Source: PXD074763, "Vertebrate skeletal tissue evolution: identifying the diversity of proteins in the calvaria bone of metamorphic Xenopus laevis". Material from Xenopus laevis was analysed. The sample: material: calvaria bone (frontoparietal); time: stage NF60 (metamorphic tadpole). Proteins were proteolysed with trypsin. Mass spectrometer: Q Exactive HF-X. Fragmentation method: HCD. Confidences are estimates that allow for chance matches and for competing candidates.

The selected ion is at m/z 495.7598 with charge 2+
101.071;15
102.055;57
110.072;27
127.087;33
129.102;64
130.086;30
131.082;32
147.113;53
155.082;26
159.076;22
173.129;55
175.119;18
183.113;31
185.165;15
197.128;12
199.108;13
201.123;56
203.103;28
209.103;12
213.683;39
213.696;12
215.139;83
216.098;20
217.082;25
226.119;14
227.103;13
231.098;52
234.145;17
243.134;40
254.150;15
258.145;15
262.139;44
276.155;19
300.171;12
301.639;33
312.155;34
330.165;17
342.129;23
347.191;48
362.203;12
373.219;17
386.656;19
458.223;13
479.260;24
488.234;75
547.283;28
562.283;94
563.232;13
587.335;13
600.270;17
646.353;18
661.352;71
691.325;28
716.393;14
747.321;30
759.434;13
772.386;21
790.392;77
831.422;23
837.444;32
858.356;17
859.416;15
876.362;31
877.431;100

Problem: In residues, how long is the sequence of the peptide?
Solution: Residue count: 9.

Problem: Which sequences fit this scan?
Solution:
  LSEVSQAEK (99%)

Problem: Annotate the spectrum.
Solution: 147.113 y1+, 276.155 y2+, 347.191 y3+, 562.283 y5+, 661.352 y6+, 790.392 y7+, 877.431 y8+, 201.123 b2+, 330.165 b3+, 129.102 y1-H2O+, 130.086 y1-NH3+, 258.145 y2-H2O+, 458.223 y4-NH3+, 772.386 y7-H2O+, 859.416 y8-H2O+, 183.113 b2-H2O+, 312.155 b3-H2O+, 173.129 a2+, 101.071 immonium Q, 102.055 immonium E

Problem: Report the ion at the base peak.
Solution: Assignment for m/z 877.431: y8+, i.e. the last 8 residues (SEVSQAEK), charge 1+.

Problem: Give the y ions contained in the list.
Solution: y1, y2, y3, y5, y6, y7 and y8.

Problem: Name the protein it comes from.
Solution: Vitamin K-dependent protein C (proc.S, Q7SY86), residues 436 to 444.

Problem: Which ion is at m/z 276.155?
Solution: Peak m/z 276.155 -> y2+: the last 2 residues (EK), charge 1+.